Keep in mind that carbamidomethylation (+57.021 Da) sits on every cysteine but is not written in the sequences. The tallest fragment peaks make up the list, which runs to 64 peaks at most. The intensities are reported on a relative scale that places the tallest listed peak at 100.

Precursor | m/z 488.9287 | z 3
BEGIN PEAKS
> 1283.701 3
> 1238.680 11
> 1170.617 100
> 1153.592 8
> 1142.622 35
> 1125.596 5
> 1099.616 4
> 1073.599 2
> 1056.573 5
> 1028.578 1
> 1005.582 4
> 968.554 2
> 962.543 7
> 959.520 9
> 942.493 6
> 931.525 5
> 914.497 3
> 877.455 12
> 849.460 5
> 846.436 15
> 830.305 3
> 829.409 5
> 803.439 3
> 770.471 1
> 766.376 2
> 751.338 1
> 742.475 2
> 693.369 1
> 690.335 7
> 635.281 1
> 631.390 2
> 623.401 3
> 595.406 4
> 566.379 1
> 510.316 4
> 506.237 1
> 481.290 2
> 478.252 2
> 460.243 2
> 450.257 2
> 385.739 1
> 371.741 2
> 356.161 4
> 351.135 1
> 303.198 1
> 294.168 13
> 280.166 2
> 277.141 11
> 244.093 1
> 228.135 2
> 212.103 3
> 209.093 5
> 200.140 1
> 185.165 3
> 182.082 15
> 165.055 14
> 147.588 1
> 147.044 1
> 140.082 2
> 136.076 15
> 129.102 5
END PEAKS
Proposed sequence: HRPSPDRLPNIY [99%]
PTMs: none; Chemical formula: C65H101N21O18; Precursor mass error: +0.6 ppm; Share of listed intensity explained: 68%; Backbone bonds with an ion: 8 of 11; Protein match: Mitochondrial prohibitin complex protein 1 (phb-1, Q9BKU4); Residues whose order the peaks leave open: H1-R2, P3-S4, P5-D6
Assigned peaks: Imm-Y (136.076), b2 2+ (147.588), y1 (182.082), internal NI-CO (200.140), internal PN (212.103), internal NI (228.135), b2-NH3 (277.141), b2 (294.168), a4 (450.257), b4-H2O (460.243), b4 (478.252), internal RLPN (481.290), b6 (690.335), internal PDRLPN (693.369), b7-NH3 (829.409), b7 (846.436), a8 (931.525), b8-NH3 (942.493), b8 (959.520), a9 (1028.578), b9 (1056.573), a10 (1142.622), b10-NH3 (1153.592), b10 (1170.617), b11 (1283.701)

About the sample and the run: Taxonomy: Caenorhabditis elegans. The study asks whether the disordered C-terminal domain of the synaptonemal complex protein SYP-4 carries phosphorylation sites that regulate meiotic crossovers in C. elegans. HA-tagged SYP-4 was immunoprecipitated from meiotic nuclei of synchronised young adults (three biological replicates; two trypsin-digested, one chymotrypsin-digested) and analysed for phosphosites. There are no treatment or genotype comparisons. Sample details: strain: syp-4::ha(ie29); gfp::cosa-1(meIs8); genotype: HA-tagged SYP-4, GFP-tagged COSA-1; material: meiotic nuclei from germline; time: young adult (48 hours after L1); medium: peptone-enriched nematode growth medium with E. coli OP50; treatment: bait: anti-HA antibody (SYP-4::HA); extract: anti-HA immunoprecipitation, in-gel digestion. The sample was digested using chymotrypsin.